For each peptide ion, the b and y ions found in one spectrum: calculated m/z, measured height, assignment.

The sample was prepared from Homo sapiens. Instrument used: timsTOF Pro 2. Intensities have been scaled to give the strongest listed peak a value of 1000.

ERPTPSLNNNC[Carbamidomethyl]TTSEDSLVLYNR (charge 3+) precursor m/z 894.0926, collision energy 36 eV
(286.1510,690) = b2
(289.1619,1000) = y2
(452.2252,580) = y3
(484.2514,351) = b4
(490.2640,61) = y8++
(505.2567,420) = b9++
(565.3093,356) = y4
(642.2935,367) = b11++
(648.8251,119) = y11++
(664.3777,600) = y5
(668.3362,384) = b6
(692.8173,848) = b12++
(743.3412,373) = b13++
(777.4617,191) = y6
(779.3643,503) = y13++
(781.4203,362) = b7
(786.8572,696) = b14++
(836.3858,439) = y14++
(851.3785,287) = b15++
(864.4938,354) = y7
(893.4072,268) = y15++
(895.4632,246) = b8
(908.8920,265) = b16++
(952.4080,409) = b17++
(979.5207,301) = y8
(1006.9708,340) = y17++
(1008.9500,392) = b18++
(1009.5061,257) = b9
(1058.4843,492) = b19++
(1099.0132,707) = y19++
(1108.5634,279) = y9
(1115.0262,478) = b20++
(1195.5953,359) = y10
(1196.5579,282) = b21++
(1198.0634,262) = y21++
(1296.6431,249) = y11
(1397.6907,282) = y12
(1485.6750,287) = b13

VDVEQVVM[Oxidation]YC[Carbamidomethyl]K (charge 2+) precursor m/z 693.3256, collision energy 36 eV
(307.1435,584) = y2
(443.2137,411) = b4
(470.2068,388) = y3
(571.2722,603) = b5
(617.2422,448) = y4
(670.3406,1000) = b6
(716.3106,682) = y5
(815.3790,285) = y6
(943.4376,607) = y7
(1072.4802,103) = y8
(1171.5486,47) = y9

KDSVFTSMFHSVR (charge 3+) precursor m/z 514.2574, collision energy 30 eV
(323.1770,1000) = y5++
(361.2194,334) = y3
(498.2783,369) = y4
(645.3467,348) = y5
(706.8350,575) = y12++
(776.3872,355) = y6
(863.4193,331) = y7
(964.4669,317) = y8

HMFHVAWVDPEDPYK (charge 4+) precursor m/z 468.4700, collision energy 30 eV
(204.1181,207) = y3++
(269.1067,154) = b2
(277.1206,279) = b4++
(310.1761,578) = y2
(326.6548,221) = b5++
(362.1734,257) = b6++
(374.6792,159) = y6++
(407.2289,730) = y3
(416.1751,237) = b3
(455.2130,212) = b7++
(522.2559,159) = y4
(553.2340,1000) = b4
(562.2607,155) = b9++
(610.7871,251) = b10++
(651.2985,205) = y5
(652.3024,228) = b5
(723.3395,464) = b6
(732.8219,198) = b12++
(748.3512,447) = y6
(781.3483,108) = b13++
(863.3781,88) = y7
(909.4188,232) = b7
(1123.5142,129) = b9

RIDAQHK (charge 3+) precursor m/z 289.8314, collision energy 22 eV
(242.1373,615) = y4++
(270.1924,537) = b2
(385.2194,1000) = b3
(412.2303,303) = y3
(456.2565,755) = b4
(483.2674,160) = y4
(584.3151,553) = b5
(598.2944,825) = y5

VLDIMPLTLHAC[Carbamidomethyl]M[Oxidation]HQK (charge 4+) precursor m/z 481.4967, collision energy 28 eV
(328.1867,532) = b3
(360.1518,1000) = y5++
(412.2303,314) = y3
(441.2708,614) = b4
(464.1998,514) = y7++
(571.2657,191) = y9++
(627.8077,650) = y10++
(676.3341,768) = y11++
(741.8544,555) = y12++
(790.3334,446) = y6
(855.9099,568) = y14++

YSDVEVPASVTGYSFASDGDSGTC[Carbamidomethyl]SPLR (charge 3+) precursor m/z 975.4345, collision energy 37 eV
(251.1026,651) = b2
(366.1296,439) = b3
(385.2558,797) = y3
(465.1980,566) = b4
(472.2878,571) = y4
(594.2406,736) = b5
(626.2672,821) = y12++
(632.3185,410) = y5
(661.7857,585) = y13++
(693.3090,1000) = b6
(733.3661,434) = y6
(778.8359,590) = y15++
(790.3618,467) = b7
(790.3876,429) = y7
(877.4196,448) = y8
(888.8783,674) = y17++
(939.4022,764) = y18++
(948.4309,368) = b9
(1032.4524,783) = y20++
(1047.4993,302) = b10
(1049.4680,420) = y10
(1116.4973,420) = y22++
(1148.5470,358) = b11
(1164.4950,486) = y11
(1166.0315,538) = y23++
(1251.5270,613) = y12
(1322.5641,528) = y13

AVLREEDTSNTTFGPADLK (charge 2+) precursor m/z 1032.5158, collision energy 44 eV
(375.2238,381) = y3
(440.2980,670) = b4
(600.3351,399) = y6
(747.4036,1000) = y7
(813.4101,206) = b7

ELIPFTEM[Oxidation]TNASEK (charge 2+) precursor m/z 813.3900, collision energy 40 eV
(243.1339,680) = b2
(356.2180,1000) = b3
(600.3392,503) = b5
(649.3151,314) = y6
(796.3505,394) = y7
(925.3931,400) = y8
(1026.4408,628) = y9
(1270.5620,389) = y11

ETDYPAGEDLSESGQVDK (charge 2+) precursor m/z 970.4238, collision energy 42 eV
(262.1397,159) = y2
(346.1245,960) = b3
(509.1878,1000) = b4
(546.2882,498) = y5
(606.2406,846) = b5
(633.3203,672) = y6
(677.2777,502) = b6
(734.2991,522) = b7
(762.3629,502) = y7
(849.3948,637) = y8
(863.3417,537) = b8
(1077.5059,567) = y10
(1091.4528,433) = b10
(1178.4847,403) = b11
(1263.5699,318) = y12
(1334.6071,597) = y13
(1431.6598,134) = y14